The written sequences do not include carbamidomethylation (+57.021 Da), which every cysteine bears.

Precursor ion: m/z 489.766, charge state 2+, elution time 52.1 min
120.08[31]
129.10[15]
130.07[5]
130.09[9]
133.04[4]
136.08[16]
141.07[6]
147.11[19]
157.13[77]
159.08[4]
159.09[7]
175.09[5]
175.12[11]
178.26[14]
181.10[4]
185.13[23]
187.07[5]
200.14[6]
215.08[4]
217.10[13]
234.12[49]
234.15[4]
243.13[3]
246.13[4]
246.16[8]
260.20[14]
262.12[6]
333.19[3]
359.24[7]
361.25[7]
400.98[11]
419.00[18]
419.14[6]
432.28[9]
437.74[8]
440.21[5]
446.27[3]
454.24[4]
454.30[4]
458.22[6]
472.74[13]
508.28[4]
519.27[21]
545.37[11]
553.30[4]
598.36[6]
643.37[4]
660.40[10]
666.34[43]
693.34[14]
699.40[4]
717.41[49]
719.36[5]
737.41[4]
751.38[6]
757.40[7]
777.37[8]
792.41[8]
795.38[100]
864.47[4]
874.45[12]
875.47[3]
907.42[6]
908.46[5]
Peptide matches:
#1 NFGDLATIK [confident, 99%]
Modifications: none | Elemental formula: C44H71N11O14 | Intensity explained: 29% | Cleavages seen: 7 of 8 | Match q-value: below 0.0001 | Observed mass: 977.517 Da | Order not fixed by the main ion series: N1-F2
Peak labels:
imm(F): 120.08
y1-18: 129.10
y1-17: 130.09
y1: 147.11
a2: 234.12
y2: 260.20
b2: 262.12
y3: 361.25
y4: 432.28
y5: 545.37
y6-17: 643.37
y6: 660.40
y7-18: 699.40
y7: 717.41

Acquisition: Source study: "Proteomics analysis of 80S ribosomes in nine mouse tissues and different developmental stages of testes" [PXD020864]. The sample was taken from Mus musculus. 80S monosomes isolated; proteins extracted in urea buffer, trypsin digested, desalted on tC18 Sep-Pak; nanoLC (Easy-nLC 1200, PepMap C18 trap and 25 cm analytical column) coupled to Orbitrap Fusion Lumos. Conditions of this sample: material: liver; time: adult; extract: 80S ribosome (monosome) proteins. The peptides come from proteins digested with trypsin. The spectra come from Orbitrap Fusion Lumos, and fragmentation was by HCD.